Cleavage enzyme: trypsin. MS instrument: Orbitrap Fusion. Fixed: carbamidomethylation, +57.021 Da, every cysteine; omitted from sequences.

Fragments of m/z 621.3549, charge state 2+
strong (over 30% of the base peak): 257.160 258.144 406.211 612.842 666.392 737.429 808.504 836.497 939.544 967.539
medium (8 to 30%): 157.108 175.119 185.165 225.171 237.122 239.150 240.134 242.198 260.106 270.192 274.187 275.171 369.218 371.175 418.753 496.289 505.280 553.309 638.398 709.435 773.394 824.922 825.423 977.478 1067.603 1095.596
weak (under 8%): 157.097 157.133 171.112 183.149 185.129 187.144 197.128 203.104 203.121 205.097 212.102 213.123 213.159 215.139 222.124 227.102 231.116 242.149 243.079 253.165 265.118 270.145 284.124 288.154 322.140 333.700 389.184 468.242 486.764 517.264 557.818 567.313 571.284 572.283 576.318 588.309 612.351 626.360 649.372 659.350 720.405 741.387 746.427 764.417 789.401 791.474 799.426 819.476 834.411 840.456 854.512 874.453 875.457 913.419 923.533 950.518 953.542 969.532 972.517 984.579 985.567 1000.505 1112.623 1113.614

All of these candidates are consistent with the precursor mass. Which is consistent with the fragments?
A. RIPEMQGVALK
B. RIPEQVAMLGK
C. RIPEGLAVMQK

Pick C, RIPEGLAVMQK. In terms of matched b and y ions, the counts are 7 for A, 7 for B and 19 for C.

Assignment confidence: 99%
Fragment matches: 836.497 [b8] | 737.429 [b7] | 967.539 [b9] | 808.504 [a8] | 258.144 [y2-NH3] | 939.544 [a9] | 406.211 [y3] | 257.160 [y2-H2O] | 666.392 [b6] | 612.842 [precursor-NH3²⁺] | 1095.596 [b10] | 260.106 [int. MQ] | 369.218 [b7²⁺] | 275.171 [y2] | 709.435 [a7] | 1067.603 [a10] | 553.309 [b5] | 496.289 [b4] | 270.192 [b2] | 418.753 [b8²⁺] | 638.398 [a6] | 242.198 [a2] | 505.280 [y4] | 333.700 [b6²⁺] | 972.517 [y9] | 819.476 [b8-NH3] | 157.133 [int. LA-CO] | 576.318 [y5] | 875.457 [y8] | 203.121 [int. VM-CO] | 720.405 [b7-NH3] | 950.518 [b9-NH3] | 253.165 [b2-NH3] | 185.129 [int. LA] | 746.427 [y7] | 389.184 [y3-NH3] | 284.124 [int. PEG] | 242.149 [int. GLA] | 231.116 [int. VM] | 227.102 [int. PE] | 486.764 [y9²⁺] | 468.242 [int. PEGLA] | 171.112 [int. GL] | 649.372 [b6-NH3] | 567.313 [int. PEGLAV] | 612.351 [precursor-H2O²⁺]